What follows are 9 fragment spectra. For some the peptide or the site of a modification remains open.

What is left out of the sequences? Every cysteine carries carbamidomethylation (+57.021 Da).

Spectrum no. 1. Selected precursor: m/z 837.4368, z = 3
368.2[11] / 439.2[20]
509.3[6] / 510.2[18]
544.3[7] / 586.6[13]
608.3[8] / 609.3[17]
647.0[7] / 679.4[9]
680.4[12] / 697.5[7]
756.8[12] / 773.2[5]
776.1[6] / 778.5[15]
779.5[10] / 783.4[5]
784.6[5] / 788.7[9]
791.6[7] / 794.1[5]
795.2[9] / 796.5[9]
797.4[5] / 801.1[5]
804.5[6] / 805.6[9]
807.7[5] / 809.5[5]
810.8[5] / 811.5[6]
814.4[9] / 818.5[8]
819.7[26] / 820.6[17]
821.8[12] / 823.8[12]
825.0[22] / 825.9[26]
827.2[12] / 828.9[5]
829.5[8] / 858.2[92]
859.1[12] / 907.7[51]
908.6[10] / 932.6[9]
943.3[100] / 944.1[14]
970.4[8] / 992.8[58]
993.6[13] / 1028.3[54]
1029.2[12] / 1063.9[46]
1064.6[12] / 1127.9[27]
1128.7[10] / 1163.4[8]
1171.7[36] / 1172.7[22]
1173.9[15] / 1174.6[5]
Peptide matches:
- QGAGAAAVAVGPSSSKPAAGGQTEAGGKK: probable, 90%
Modifications: none
Organism: Chlamydomonas reinhardtii
Fragment matches: 932.6 is y(10), 1171.7 is y(13), 829.5 is y(18)++, 858.2 is y(19)++, 907.7 is y(20)++, 943.3 is y(21)++, 992.8 is y(22)++, 1028.3 is y(23)++, 1063.9 is y(24)++, 1127.9 is y(26)++, 1163.4 is y(27)++, 697.5 is b(9), 796.5 is b(10), 368.2 is b(5)-NH3, 439.2 is b(6)-NH3, 509.3 is b(7)-H2O, 510.2 is b(7)-NH3, 608.3 is b(8)-H2O, 609.3 is b(8)-NH3, 679.4 is b(9)-H2O, 809.5 is b(20)-H2O++, 818.5 is y(8) or b(20)++, 797.4 is b(10) isotope, 1172.7 is y(13) isotope

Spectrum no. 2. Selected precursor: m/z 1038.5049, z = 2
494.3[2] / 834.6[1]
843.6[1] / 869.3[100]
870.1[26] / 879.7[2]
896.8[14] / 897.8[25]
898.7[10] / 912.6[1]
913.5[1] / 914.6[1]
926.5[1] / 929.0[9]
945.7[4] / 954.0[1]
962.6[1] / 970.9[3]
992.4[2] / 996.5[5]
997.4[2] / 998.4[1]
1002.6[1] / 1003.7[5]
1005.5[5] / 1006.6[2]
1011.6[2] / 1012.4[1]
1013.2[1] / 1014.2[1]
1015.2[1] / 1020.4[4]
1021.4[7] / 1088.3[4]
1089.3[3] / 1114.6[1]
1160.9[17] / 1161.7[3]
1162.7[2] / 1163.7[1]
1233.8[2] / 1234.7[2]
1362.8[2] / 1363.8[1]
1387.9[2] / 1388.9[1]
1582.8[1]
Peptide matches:
- EEEAAALEAEAQQLVEAFK: probable, 90%
Modifications: none
Organism: Chlamydomonas reinhardtii
Fragment matches: 1233.8 is y(11), 945.7 is y(8)-NH3, 1234.7 is y(11) isotope

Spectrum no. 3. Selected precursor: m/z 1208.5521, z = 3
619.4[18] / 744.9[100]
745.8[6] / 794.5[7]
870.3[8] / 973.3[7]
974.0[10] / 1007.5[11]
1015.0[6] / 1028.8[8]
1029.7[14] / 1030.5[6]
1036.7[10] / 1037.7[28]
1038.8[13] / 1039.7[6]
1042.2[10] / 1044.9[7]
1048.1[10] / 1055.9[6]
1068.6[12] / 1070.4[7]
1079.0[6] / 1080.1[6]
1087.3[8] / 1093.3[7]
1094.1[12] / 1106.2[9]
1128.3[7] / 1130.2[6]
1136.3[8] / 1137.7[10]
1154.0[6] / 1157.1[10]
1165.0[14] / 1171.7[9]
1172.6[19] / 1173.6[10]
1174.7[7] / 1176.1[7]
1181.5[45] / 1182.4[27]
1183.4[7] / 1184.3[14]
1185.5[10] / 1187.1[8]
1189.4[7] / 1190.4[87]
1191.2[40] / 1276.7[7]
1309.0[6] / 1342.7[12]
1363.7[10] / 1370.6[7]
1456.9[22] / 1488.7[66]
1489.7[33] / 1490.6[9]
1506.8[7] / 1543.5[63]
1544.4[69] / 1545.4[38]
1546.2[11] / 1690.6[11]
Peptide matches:
- LSAADVGVWQCNYLLDCAVPDGPDGSEDPYLAR: uncertain, 60%
Fragment matches: 619.4 is y(5), 1007.5 is y(9), 1276.7 is y(12), 1488.7 is y(14), 744.9 is y(14)++, 794.5 is y(15)++, 1690.6 is b(15), 1068.6 is b(19)++, 1309.0 is b(24)++, 1015.0 is y(19)-H2O++, 1489.7 is y(14) isotope

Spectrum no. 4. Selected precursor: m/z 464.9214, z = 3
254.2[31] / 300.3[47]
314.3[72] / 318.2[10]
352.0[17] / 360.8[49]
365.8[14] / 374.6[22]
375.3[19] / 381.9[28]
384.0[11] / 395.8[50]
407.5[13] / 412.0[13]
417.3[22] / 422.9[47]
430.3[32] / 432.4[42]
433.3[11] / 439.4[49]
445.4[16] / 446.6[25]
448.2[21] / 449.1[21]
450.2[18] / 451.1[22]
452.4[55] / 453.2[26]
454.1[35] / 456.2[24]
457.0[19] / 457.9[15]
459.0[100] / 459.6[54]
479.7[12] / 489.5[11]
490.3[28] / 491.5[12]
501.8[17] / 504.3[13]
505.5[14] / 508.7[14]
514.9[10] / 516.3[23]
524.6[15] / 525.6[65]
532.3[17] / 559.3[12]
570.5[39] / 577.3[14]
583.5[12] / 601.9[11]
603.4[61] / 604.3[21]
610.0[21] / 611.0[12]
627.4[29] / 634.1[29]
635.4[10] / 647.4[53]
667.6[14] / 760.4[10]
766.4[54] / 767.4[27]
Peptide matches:
- RPHVHYSVLER: secure, 99%
Modifications: none
Organism: Chlamydomonas reinhardtii
Fragment matches: 417.3 is y(3), 516.3 is y(4), 603.4 is y(5), 766.4 is y(6), 384.0 is y(6)++, 452.4 is y(7)++, 501.8 is y(8)++, 570.5 is y(9)++, 254.2 is b(2), 490.3 is b(4), 627.4 is b(5), 314.3 is b(5)++, 395.8 is b(6)++, 439.4 is b(7)++, 610.0 is b(10)++ or y(10)-H2O++, 459.0 is precursor-H2O+++, 491.5 is b(4) isotope, 604.3 is y(5) isotope, 767.4 is y(6) isotope

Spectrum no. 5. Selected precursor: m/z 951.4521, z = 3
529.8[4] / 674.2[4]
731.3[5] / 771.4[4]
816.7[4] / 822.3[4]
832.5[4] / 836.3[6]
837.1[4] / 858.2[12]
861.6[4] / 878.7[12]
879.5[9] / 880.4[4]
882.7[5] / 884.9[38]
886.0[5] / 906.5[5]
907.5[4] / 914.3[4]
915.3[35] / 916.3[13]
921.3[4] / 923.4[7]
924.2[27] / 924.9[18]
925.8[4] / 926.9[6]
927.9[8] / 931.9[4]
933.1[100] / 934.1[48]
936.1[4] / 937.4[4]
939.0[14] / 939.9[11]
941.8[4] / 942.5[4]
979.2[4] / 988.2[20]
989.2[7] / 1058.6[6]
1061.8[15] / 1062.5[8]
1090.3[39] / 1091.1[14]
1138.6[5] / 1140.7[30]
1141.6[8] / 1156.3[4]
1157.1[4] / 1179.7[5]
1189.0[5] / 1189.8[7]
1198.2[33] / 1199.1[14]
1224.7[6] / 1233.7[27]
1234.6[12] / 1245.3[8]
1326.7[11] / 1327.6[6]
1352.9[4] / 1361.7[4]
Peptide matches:
- AEWADTGFEMPAFVELPDDELDVKK: probable, 90%
Modifications: none
Fragment matches: 1058.6 is y(9), 858.2 is y(15)++, 988.2 is y(17)++, 1090.3 is y(19)++, 1140.7 is y(20)++, 1198.2 is y(21)++, 1233.7 is y(22)++, 1326.7 is y(23)++, 884.9 is y(23)+++, 674.2 is b(6), 1138.6 is b(10), 1061.8 is y(18)++ or b(19)++

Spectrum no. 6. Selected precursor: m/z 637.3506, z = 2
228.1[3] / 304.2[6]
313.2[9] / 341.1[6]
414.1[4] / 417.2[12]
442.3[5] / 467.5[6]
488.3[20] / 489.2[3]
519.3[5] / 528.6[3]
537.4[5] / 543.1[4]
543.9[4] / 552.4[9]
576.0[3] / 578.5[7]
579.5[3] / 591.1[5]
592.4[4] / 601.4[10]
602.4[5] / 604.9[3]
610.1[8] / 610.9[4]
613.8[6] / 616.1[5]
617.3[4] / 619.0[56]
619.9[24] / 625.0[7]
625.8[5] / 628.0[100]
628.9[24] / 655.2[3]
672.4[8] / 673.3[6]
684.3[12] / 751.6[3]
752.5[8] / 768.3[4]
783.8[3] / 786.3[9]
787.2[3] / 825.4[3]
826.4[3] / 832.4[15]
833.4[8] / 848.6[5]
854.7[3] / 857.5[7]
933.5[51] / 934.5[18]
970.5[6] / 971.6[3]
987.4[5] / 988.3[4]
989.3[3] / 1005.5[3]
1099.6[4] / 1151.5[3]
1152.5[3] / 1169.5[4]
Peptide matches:
- GLGITCALALER: secure, 99%
Modifications: only the fixed ones
Organism: Chlamydomonas reinhardtii
Fragment matches: 304.2 is y(2), 417.2 is y(3), 488.3 is y(4), 601.4 is y(5), 672.4 is y(6), 832.4 is y(7), 933.5 is y(8), 552.4 is y(10)++, 228.1 is b(3), 341.1 is b(4), 442.3 is b(5), 673.3 is b(7), 786.3 is b(8), 857.5 is b(9), 970.5 is b(10), 1099.6 is b(11), 768.3 is b(8)-H2O, 313.2 is a(4), 628.0 is precursor-H2O++, 489.2 is y(4) isotope, 787.2 is b(8) isotope, 833.4 is y(7) isotope, 934.5 is y(8) isotope, 971.6 is b(10) isotope

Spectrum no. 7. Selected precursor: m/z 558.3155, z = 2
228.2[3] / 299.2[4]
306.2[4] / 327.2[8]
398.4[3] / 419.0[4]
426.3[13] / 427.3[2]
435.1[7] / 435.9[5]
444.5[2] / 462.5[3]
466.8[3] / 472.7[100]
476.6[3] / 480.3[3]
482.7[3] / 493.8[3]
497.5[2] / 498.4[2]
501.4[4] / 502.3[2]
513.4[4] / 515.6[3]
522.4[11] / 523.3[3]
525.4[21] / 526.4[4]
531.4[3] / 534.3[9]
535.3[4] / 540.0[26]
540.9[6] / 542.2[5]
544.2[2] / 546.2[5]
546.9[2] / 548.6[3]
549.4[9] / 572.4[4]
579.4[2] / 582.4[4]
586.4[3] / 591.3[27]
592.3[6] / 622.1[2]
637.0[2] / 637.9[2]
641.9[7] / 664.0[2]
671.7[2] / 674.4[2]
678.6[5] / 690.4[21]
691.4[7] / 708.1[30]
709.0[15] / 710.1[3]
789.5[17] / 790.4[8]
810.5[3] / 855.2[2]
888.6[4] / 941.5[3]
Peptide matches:
- GGLVVVGDLMR: secure, 99%
Modifications: none
Organism: Chlamydomonas reinhardtii
Fragment matches: 306.2 is y(2), 534.3 is y(4), 591.3 is y(5), 690.4 is y(6), 789.5 is y(7), 228.2 is b(3), 327.2 is b(4), 426.3 is b(5), 525.4 is b(6), 582.4 is b(7), 810.5 is b(9), 941.5 is b(10), 299.2 is a(4), 549.4 is precursor-H2O++, 427.3 is b(5) isotope, 526.4 is b(6) isotope, 535.3 is y(4) isotope, 592.3 is y(5) isotope, 691.4 is y(6) isotope, 790.4 is y(7) isotope

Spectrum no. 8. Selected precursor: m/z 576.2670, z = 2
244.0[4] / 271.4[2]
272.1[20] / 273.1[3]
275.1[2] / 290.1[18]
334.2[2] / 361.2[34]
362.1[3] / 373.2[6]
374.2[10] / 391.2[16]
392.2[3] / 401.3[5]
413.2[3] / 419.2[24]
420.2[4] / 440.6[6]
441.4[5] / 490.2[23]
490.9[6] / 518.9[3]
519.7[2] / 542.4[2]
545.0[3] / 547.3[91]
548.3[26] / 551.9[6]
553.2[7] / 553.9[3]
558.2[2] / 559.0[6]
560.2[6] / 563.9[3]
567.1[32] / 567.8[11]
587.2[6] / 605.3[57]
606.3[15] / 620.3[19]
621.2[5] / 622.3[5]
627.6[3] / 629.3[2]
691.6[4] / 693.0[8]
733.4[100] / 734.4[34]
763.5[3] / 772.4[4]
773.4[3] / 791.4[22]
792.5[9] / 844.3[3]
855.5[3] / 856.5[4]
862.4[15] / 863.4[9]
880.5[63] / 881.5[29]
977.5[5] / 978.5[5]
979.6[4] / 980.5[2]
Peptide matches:
- GDVFWWADR: secure, 99%
Modifications: none
Organism: Chlamydomonas reinhardtii
Fragment matches: 290.1 is y(2), 361.2 is y(3), 547.3 is y(4), 733.4 is y(5), 880.5 is y(6), 490.2 is y(7)++, 272.1 is b(3), 419.2 is b(4), 605.3 is b(5), 791.4 is b(6), 862.4 is b(7), 977.5 is b(8), 401.3 is b(4)-H2O, 587.2 is b(5)-H2O, 391.2 is a(4), 567.1 is precursor-H2O++, 362.1 is y(3) isotope, 420.2 is b(4) isotope, 548.3 is y(4) isotope, 606.3 is b(5) isotope, 734.4 is y(5) isotope, 792.5 is b(6) isotope, 881.5 is y(6) isotope

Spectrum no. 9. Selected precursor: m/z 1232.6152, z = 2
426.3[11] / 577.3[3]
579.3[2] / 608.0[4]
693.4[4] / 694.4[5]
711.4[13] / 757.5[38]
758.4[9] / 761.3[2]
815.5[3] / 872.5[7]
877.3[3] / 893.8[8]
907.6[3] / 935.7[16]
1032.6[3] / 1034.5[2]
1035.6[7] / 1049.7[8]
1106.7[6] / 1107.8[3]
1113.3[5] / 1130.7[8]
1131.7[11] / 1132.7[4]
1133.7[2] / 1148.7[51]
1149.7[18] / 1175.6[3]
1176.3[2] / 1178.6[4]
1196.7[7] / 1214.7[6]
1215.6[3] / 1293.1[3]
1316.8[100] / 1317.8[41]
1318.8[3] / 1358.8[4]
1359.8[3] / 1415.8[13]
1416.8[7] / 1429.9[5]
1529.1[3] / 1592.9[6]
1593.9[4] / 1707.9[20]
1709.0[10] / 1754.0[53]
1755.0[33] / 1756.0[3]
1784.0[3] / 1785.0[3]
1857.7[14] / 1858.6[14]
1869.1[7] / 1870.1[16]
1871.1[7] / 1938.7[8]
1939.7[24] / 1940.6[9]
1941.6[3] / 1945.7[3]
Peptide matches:
- GGPNQAADPQLVPLAYDPYAPPGR: secure, 98%
Modifications: none
Organism: Chlamydomonas reinhardtii
Fragment matches: 757.5 is y(7), 872.5 is y(8), 1035.6 is y(9), 1106.7 is y(10), 1316.8 is y(12), 1415.8 is y(13), 1529.1 is y(14), 1754.0 is y(16), 1869.1 is y(17), 711.4 is b(8), 1049.7 is b(11), 1148.7 is b(12), 1358.8 is b(14), 1429.9 is b(15), 1592.9 is b(16), 1707.9 is b(17), 579.3 is b(7)-NH3, 693.4 is b(8)-H2O, 694.4 is b(8)-NH3, 1032.6 is b(11)-NH3, 1130.7 is b(12)-H2O, 1131.7 is b(12)-NH3, 426.3 is y(4) or a(5), 758.4 is y(7) isotope, 1107.8 is y(10) isotope, 1132.7 is b(12)-NH3 isotope, 1149.7 is b(12) isotope, 1317.8 is y(12) isotope, 1359.8 is b(14) isotope, 1416.8 is y(13) isotope, 1593.9 is b(16) isotope, 1709.0 is b(17) isotope, 1755.0 is y(16) isotope

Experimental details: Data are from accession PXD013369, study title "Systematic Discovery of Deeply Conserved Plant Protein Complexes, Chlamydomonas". The material is from Chlamydomonas reinhardtii. Cleaved with trypsin. Expect fragment mass errors of up to 0.5 m/z.